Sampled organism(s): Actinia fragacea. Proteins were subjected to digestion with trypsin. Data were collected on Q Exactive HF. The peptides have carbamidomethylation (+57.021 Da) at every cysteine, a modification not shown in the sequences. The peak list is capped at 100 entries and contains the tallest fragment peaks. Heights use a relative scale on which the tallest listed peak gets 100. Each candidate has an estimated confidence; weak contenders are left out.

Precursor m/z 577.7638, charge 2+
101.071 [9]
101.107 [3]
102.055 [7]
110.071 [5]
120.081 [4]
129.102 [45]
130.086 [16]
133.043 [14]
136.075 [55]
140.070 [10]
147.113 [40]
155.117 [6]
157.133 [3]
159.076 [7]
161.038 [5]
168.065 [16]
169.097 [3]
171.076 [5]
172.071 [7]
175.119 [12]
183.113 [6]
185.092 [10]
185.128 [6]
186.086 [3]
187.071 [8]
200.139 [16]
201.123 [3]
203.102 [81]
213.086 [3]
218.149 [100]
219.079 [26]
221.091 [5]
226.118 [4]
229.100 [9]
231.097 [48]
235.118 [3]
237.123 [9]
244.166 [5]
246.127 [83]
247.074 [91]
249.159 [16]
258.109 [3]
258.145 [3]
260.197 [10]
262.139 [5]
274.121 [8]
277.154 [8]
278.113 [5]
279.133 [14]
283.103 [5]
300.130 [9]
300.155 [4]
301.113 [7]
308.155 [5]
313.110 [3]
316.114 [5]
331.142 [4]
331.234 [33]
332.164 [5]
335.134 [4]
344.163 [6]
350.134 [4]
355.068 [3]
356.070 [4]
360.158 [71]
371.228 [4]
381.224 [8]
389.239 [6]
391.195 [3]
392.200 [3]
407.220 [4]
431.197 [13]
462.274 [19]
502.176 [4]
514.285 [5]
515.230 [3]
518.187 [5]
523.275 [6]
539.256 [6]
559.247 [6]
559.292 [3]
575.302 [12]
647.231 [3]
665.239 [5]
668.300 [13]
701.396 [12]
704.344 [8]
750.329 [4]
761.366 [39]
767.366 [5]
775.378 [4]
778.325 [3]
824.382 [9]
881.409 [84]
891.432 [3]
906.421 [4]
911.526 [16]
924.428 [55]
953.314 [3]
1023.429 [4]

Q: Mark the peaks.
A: {"101.107": "immonium K", "102.055": "immonium E", "129.102": "y1-H2O", "130.086": "y1-NH3", "136.075": "immonium Y", "147.113": "y1", "203.102": "a2", "213.086": "b2-H2O", "231.097": "b2", "258.109": "internal GEA", "260.197": "y2", "316.114": "internal EAD", "344.163": "y6-NH3^2", "350.134": "internal EYG", "371.228": "y3-H2O", "389.239": "y3", "575.302": "y5", "704.344": "y6", "761.366": "y7", "906.421": "y8-H2O", "924.428": "y8"}

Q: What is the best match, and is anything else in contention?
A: TEYGEADEIK (prob. 0.99)

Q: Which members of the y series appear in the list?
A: y1, y2, y3, y5, y6, y7 and y8.